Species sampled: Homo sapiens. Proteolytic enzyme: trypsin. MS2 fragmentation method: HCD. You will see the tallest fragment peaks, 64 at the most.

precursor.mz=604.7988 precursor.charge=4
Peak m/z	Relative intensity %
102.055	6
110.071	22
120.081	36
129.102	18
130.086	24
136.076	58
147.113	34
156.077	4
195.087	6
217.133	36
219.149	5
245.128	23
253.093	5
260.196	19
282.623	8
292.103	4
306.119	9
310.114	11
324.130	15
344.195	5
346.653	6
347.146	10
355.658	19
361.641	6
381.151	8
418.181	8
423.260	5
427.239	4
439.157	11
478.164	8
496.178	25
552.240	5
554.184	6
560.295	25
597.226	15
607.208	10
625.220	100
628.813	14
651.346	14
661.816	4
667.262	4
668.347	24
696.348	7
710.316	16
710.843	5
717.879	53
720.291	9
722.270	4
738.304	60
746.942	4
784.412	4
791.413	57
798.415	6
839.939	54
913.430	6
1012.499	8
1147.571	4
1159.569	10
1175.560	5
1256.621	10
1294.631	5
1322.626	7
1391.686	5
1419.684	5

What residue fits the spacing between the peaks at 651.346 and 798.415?
Gap 147.069: phenylalanine (F), residue mass 147.068.

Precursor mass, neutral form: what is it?
That works out to 2415.166 Da: (m/z − 1.00728) × 4.

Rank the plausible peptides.
ADHGDELPFVFRSFFGGNYIK
Confidence: 99%
Also possible: none in contention

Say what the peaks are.
147.113 y1
260.196 y2
423.260 y3
651.346 y6
798.415 y7
668.347 y11^2+
717.879 y12^2+
791.413 y13^2+
839.939 y14^2+
560.295 y14^3+
324.130 b3
381.151 b4
496.178 b5
625.220 b6
738.304 b7
418.181 b8^2+
129.102 y1-H2O
130.086 y1-NH3
306.119 b3-H2O
478.164 b5-H2O
607.208 b6-H2O
720.291 b7-H2O
597.226 a6
195.087 int HG
217.133 int PF-CO
245.128 int PF
253.093 int DH
310.114 int DHG
344.195 int PFV
439.157 int HGDE
102.055 immonium E
110.071 immonium H
120.081 immonium F
136.076 immonium Y

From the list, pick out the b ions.
b3, b4, b5, b6, b7 and b8.

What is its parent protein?
Cocaine esterase (CES2, O00748), residues 455 to 475.